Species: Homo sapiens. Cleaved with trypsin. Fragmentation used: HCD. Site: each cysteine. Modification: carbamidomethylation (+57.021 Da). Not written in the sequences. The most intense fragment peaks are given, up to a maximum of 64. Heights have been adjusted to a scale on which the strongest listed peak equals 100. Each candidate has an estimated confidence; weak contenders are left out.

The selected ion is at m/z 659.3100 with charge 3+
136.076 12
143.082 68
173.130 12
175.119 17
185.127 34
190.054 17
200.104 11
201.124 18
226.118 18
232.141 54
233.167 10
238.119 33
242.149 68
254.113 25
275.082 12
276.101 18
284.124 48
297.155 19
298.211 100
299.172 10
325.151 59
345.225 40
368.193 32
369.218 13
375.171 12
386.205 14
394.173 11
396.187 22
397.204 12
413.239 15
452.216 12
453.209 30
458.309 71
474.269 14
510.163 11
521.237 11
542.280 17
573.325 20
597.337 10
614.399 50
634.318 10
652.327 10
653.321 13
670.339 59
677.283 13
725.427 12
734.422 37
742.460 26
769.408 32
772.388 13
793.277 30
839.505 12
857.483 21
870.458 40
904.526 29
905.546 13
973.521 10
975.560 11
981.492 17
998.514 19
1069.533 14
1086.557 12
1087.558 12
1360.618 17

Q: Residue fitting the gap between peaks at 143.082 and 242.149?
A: gap=99.067; residue=valine (V); residue mass=99.068

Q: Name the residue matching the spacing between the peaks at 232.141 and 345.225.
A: Gap 113.084: leucine or isoleucine (L/I), residue mass 113.084.

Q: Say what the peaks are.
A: y(1) 175.119, y(2) 232.141, y(3) 345.225, y(4) 458.309, y(6) 614.399, y(7) 742.460, y(8) 857.483, y(10) 1086.557, y(12) 1360.618, b(1) 143.082, b(2) 242.149, b(4) 386.205, y(7)-NH3 725.427, y(10)-NH3 1069.533, b(4)-H2O 368.193, SGM internal 276.101, VSGM internal 375.171, y(10) iso1 1087.558

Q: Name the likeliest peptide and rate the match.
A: [Carbamyl]-VVSGMVNCNDDQGVLLGR
Estimated probability: 0.90
Other contenders: none

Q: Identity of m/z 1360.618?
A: The peak at m/z 1360.618 is y(12): the last 12 residues (NCNDDQGVLLGR), charge 1+.

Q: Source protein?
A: Protein-glutamine gamma-glutamyltransferase 2 (TGM2, P21980), residues 223 to 240.